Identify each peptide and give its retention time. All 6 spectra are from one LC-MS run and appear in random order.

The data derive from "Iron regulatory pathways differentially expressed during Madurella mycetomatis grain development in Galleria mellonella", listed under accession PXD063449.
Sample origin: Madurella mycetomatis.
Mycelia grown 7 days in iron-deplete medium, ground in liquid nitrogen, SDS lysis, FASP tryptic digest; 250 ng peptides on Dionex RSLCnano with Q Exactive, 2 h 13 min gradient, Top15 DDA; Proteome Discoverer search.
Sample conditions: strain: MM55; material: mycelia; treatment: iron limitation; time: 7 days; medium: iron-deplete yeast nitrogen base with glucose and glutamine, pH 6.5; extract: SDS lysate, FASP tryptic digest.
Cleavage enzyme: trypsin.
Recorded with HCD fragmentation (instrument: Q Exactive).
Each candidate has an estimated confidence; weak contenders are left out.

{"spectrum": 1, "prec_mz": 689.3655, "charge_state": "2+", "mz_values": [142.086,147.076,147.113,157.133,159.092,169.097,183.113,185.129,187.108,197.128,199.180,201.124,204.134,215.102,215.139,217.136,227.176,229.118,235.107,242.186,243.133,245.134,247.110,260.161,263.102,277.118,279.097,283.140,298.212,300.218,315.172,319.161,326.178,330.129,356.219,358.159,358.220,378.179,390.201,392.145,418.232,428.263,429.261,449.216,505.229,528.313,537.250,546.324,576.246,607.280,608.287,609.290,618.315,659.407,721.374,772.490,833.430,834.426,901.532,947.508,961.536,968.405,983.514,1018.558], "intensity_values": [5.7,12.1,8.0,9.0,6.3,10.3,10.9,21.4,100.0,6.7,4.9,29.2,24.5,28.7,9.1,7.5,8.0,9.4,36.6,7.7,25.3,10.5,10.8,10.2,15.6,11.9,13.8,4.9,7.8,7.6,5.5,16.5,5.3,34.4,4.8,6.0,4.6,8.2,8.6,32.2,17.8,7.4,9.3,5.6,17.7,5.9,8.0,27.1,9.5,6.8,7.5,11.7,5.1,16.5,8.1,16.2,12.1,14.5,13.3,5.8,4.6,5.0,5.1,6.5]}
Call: DVDFELIKVDGK [confident, 99%]
Interpreted peaks: 147.11 [y(1)] | 187.11 [a(2)] | 204.13 [y(2)] | 215.10 [b(2)] | 319.16 [y(3)] | 330.13 [b(3)] | 356.22 [int(ELI)] | 390.20 [int(FEL)] | 392.15 [int(DFE)] | 418.23 [y(4)] | 505.23 [int(DFEL)] | 528.31 [y(5)-H2O] | 546.32 [y(5)] | 659.41 [y(6)] | 772.49 [y(7)] | 901.53 [y(8)]
RT (min): 54.5

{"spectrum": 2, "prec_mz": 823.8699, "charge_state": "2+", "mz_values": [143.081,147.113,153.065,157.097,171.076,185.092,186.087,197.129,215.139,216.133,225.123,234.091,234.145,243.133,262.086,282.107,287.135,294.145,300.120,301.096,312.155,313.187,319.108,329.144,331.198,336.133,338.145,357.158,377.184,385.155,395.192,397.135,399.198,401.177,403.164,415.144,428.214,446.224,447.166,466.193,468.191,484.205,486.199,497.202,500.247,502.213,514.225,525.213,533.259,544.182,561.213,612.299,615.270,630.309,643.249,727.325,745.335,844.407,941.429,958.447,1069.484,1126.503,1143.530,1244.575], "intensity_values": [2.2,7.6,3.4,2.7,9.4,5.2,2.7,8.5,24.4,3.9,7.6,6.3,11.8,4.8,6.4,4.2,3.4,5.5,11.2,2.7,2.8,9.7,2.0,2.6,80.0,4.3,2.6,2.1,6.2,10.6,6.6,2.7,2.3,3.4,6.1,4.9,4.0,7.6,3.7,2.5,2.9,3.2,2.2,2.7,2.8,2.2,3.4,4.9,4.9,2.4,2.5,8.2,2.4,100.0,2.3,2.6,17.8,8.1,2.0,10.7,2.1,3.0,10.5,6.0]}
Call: ELC[Carbamidomethyl]TGQNVDPSDPSK [confident, 99%]
Interpreted peaks: 147.11 [y(1)] | 157.10 [int(PS-CO)] | 185.09 [int(PS)] | 186.09 [int(GQ)] | 215.14 [a(2)] | 216.13 [y(2)-H2O] | 225.12 [b(2)-H2O] | 234.09 [int(C[Carbamidomethyl]T-CO)] | 234.15 [y(2)] | 243.13 [b(2)] | 262.09 [int(C[Carbamidomethyl]T)] | 282.11 [int(DPS-H2O)] | 287.14 [int(TGQ)] | 300.12 [int(DPS)] | 301.10 [int(C[Carbamidomethyl]TG-H2O)] | 312.16 [int(VDP)] | 313.19 [y(3)-H2O] | 319.11 [int(C[Carbamidomethyl]TG)] | 329.14 [int(NVD)] | 331.20 [y(3)] | 385.16 [b(3)-H2O] | 399.20 [int(GQNV)] | 401.18 [int(TGQN)] | 403.16 [b(3)] | 415.14 [int(DPSD)] | 428.21 [y(4)-H2O] | 446.22 [y(4)] | 447.17 [int(C[Carbamidomethyl]TGQ)] | 484.21 [int(PSDPS)] | 486.20 [b(4)-H2O] | 533.26 [y(5)] | 612.30 [y(6)-H2O] | 630.31 [y(6)] | 727.33 [y(7)-H2O] | 745.34 [y(7)] | 844.41 [y(8)] | 941.43 [y(9)-NH3] | 958.45 [y(9)] | 1069.48 [y(10)-NH3] | 1126.50 [y(11)-NH3] | 1143.53 [y(11)] | 1244.58 [y(12)]
RT (min): 22.8

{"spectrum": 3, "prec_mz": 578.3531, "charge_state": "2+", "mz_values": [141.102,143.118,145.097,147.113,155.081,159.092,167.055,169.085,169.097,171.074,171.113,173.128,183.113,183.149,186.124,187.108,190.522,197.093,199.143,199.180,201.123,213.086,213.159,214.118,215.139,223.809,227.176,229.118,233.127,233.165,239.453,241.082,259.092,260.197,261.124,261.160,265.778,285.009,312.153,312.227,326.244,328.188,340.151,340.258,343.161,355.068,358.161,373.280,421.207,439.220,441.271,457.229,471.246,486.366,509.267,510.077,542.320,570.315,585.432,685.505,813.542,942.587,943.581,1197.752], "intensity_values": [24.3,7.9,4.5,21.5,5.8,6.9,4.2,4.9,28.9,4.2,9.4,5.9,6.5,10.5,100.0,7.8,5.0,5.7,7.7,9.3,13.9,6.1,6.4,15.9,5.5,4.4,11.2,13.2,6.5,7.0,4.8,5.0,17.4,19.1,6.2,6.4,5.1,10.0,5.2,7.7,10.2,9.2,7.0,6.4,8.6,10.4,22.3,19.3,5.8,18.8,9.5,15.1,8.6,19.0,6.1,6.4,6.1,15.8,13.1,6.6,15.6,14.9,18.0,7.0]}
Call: NVEEVVLLLK [confident, 99%]
Interpreted peaks: 147.11 [y(1)] | 186.12 [a(2)] | 197.09 [b(2)-NH3] | 214.12 [b(2)] | 260.20 [y(2)] | 312.23 [int(VVL)] | 326.24 [int(VLL)] | 328.19 [int(EVV)] | 340.15 [int(VEE-H2O)] | 340.26 [int(LLL)] | 343.16 [b(3)] | 358.16 [int(VEE)] | 373.28 [y(3)] | 441.27 [int(EVVL)] | 457.23 [int(VEEV)] | 486.37 [y(4)] | 585.43 [y(5)] | 813.54 [y(7)] | 942.59 [y(8)]
RT (min): 65.5

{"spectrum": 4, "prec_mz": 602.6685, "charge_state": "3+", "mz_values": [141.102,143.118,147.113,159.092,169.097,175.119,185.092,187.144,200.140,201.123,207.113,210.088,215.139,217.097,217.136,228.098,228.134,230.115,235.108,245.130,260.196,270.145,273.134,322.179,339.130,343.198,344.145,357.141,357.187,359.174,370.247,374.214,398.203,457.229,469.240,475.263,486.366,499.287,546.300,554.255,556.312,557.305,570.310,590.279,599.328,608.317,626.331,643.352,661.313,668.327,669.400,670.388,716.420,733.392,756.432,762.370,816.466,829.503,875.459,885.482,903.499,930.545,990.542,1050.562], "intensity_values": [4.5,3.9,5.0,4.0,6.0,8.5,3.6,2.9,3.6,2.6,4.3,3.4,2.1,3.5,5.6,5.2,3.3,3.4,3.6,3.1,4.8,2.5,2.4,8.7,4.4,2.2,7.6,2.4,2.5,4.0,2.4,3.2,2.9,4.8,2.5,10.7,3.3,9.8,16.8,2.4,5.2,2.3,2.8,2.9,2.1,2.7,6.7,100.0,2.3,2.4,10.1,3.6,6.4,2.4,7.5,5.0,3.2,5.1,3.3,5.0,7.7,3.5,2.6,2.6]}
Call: GLKAEGIFSFLPATQAR [confident, 99%]
Interpreted peaks: 141.10 [b(3)-H2O 2+] | 143.12 [a(2)] | 169.10 [int(PA)] | 175.12 [y(1)] | 200.14 [int(KA)] | 207.11 [int(FS-CO)] | 217.10 [int(FS-H2O)] | 230.12 [int(TQ)] | 235.11 [int(FS)] | 270.15 [b(6)-NH3 2+] | 322.18 [y(6) 2+] | 357.19 [y(3)-NH3] | 370.25 [b(4)] | 374.21 [y(3)] | 398.20 [int(PATQ)] | 469.24 [int(PATQA)] | 475.26 [y(4)] | 499.29 [b(5)] | 546.30 [y(5)] | 556.31 [b(6)] | 626.33 [y(6)-NH3] | 643.35 [y(6)] | 669.40 [b(7)] | 756.43 [y(7)] | 816.47 [b(8)] | 885.48 [b(9)-H2O] | 903.50 [b(9)] | 990.54 [y(9)] | 1050.56 [b(10)]
RT (min): 65.8

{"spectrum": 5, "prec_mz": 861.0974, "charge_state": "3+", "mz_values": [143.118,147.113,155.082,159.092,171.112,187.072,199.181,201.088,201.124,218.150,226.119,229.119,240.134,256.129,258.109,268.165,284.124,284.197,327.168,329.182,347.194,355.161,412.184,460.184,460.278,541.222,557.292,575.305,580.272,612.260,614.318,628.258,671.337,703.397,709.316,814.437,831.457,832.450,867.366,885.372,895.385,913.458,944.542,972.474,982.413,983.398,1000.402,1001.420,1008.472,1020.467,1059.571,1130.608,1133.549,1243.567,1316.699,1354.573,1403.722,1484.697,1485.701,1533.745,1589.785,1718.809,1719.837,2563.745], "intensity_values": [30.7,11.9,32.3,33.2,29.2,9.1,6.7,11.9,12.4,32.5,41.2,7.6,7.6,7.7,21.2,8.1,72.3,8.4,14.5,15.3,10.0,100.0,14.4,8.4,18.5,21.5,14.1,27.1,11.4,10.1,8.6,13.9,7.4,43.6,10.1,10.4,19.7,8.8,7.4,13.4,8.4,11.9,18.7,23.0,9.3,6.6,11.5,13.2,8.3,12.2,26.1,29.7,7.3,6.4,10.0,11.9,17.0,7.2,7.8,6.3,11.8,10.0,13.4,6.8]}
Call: GLLPGEAPQEGESWADIQKDLEAK [confident, 99%]
Interpreted peaks: 143.12 [a(2)] | 147.11 [y(1)] | 155.08 [int(PG)] | 159.09 [W immonium] | 171.11 [b(2)] | 187.07 [int(GE)] | 201.09 [int(EA)] | 201.12 [y(2)-NH3] | 218.15 [y(2)] | 226.12 [int(PQ)] | 229.12 [int(DI)] | 258.11 [int(QE)] | 268.17 [int(LPG)] | 284.12 [int(PGE)] | 284.20 [b(3)] | 329.18 [y(3)-H2O] | 347.19 [y(3)] | 355.16 [int(PQE)] | 412.18 [int(PQEG)] | 460.18 [int(GESW)] | 460.28 [y(4)] | 541.22 [int(PQEGE)] | 557.29 [y(5)-H2O] | 575.31 [y(5)] | 580.27 [int(PGEAPQ)] | 628.26 [int(PQEGES)] | 703.40 [y(6)] | 814.44 [y(7)-NH3] | 831.46 [y(7)] | 944.54 [y(8)] | 972.47 [y(17) 2+] | 1059.57 [y(9)] | 1130.61 [y(10)] | 1316.70 [y(11)] | 1403.72 [y(12)] | 1589.79 [y(14)]
RT (min): 68.4

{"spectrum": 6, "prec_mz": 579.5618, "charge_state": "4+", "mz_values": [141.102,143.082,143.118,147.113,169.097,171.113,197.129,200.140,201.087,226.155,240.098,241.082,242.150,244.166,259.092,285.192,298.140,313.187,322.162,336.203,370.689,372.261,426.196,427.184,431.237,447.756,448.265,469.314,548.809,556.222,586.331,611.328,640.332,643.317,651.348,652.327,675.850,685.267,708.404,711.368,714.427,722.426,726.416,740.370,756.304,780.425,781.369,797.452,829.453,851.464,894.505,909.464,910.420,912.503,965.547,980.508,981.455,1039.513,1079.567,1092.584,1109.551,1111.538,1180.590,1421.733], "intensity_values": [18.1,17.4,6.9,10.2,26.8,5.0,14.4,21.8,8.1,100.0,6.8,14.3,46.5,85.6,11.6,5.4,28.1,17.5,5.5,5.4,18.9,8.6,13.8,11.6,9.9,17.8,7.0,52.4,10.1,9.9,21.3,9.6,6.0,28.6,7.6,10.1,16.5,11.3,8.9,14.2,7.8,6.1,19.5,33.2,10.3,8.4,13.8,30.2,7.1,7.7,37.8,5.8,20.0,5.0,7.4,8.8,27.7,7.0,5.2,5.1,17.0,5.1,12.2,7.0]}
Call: AAVAKPKPAEEEEAPAEQPKPK [confident, 99%]
Interpreted peaks: 143.08 [b(2)] | 147.11 [y(1)] | 226.16 [y(2)-H2O] | 242.15 [b(3)] | 244.17 [y(2)] | 285.19 [a(4)] | 298.14 [int(PAE)] | 313.19 [b(4)] | 372.26 [y(3)] | 426.20 [int(PAEQ)] | 427.18 [int(PAEE)] | 447.76 [y(8) 2+] | 469.31 [y(4)] | 556.22 [int(PAEEE)] | 611.33 [b(12) 2+] | 651.35 [int(PAEQPK)] | 652.33 [int(PKPAEE)] | 675.85 [b(13) 2+] | 685.27 [int(PAEEEE)] | 708.40 [y(6)-H2O] | 711.37 [b(14) 2+] | 726.42 [y(6)] | 780.43 [y(7)-NH3] | 797.45 [y(7)] | 894.51 [y(8)] | 965.55 [y(9)] | 1421.73 [b(14)]
Probable co-eluting peptide: SKIQDKEGIPPDQQR (3+, m/z 580.31): 431.24 [y(3)] | 643.32 [y(5)] | 740.37 [y(6)] | 1039.51 [y(9)]
RT (min): 18.6